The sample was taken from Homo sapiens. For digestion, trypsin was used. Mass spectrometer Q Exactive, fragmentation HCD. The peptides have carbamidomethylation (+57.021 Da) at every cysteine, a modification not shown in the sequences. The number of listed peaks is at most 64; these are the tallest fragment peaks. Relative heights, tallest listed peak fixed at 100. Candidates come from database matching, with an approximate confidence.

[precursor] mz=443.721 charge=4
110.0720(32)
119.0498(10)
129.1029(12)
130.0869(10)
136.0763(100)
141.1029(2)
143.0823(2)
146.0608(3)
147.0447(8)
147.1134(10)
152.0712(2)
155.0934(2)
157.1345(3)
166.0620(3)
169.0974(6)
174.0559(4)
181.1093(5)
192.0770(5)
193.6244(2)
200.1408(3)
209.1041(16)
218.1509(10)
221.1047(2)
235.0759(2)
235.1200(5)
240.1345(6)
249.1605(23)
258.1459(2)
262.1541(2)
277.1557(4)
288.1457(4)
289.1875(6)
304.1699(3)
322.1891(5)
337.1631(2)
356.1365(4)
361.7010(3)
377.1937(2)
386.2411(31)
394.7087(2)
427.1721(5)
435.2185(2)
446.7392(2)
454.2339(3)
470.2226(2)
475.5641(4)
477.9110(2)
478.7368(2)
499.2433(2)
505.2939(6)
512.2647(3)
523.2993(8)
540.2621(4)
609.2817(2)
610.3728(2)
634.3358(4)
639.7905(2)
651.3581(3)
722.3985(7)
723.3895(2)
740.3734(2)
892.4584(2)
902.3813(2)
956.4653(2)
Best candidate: YLAHW(diox)LSM(ox)AQHPAAK
Probability: 85%
Other possibilities: anything else, probability 15%
Matched intensity: 81%
Bond coverage: 11 of 14
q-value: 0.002
Species: Homo sapiens
Assignments: 147.11 [y1] | 218.15 [y2] | 289.19 [y3] | 386.24 [y4] | 193.62 [y4(2+)] | 523.30 [y5] | 262.15 [y5(2+)] | 651.36 [y6] | 722.40 [y7] | 361.70 [y7(2+)] | 435.22 [y8(2+)] | 956.47 [y9] | 478.74 [y9(2+)] | 475.56 [y12(3+)] | 499.24 [y13(3+)] | 277.16 [b2] | 129.10 [y1-H2O] | 130.09 [y1-NH3] | 200.14 [y2-H2O] | 634.34 [y6-NH3] | 446.74 [y9-CH4SO(2+)] | 470.22 [y9-NH3(2+)] | 249.16 [a2] | 141.10 [int PA-CO] | 143.08 [int AA] | 169.10 [int PA] | 181.11 [int AH-CO] | 209.10 [int AH] | 235.08 [int SM(ox)] | 235.12 [int HP] | 240.13 [int PAA] | 322.19 [int LAH] | 337.16 [int AQH] | 356.14 [int HW(diox)] | 377.19 [int HPAA] | 427.17 [int AHW(diox)] | 540.26 [int LAHW(diox)] | 110.07 [immonium H] | 136.08 [immonium Y]